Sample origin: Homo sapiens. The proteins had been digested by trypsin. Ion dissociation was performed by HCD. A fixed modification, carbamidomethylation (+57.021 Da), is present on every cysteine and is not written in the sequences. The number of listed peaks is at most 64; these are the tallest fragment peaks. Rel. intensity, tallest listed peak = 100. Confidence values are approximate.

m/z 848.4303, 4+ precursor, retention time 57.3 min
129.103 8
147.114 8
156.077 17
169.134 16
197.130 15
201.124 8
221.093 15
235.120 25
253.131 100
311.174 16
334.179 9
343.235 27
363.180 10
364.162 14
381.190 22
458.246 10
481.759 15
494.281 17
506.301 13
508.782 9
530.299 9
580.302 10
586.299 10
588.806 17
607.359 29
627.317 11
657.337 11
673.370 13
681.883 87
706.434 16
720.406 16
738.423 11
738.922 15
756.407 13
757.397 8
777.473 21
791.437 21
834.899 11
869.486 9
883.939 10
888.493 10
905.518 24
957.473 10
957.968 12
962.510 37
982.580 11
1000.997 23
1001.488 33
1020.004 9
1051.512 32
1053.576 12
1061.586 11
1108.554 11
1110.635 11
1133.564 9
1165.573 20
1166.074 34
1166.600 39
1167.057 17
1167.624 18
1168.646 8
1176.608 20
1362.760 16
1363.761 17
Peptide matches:
- VQEHLLANGVDLTSFVTHFEWDM[Oxidation]AKYPVK	90%
Elemental formula: C156H232N38O45S; Monoisotopic mass: 3389.6754 Da; Bonds covered: 12 of 28; Protein's organism: Homo sapiens; Order not fixed by the main ion series: V1-L6, N8-G9, V16-K25, P27-V28
Fragment annotation: 129.10 y1-H2O | 147.11 y1 | 343.24 y3 | 481.76 b9++ | 506.30 y4 | 580.30 b11-NH3++ | 588.81 b11++ | 720.41 b6 | 791.44 b7 | 883.94 y14++ | 957.47 y15++ | 957.97 y15++ iso1 | 962.51 b9 | 1001.00 y16++ | 1051.51 y17++ | 1061.59 b10 | 1133.56 y19-CH4SO++ | 1165.57 y19++ | 1166.07 y19++ iso1 | 1176.61 b11
Apparently also in the isolation window: YGLPVNFQAVLLQPH, 2+, precursor 848.47. Ions: 156.08 y1 | 221.09 b2 | 253.13 y2 | 334.18 b3 | 381.19 y3 | 530.30 b5 | 607.36 y5 | 706.43 y6 | 1362.76 y12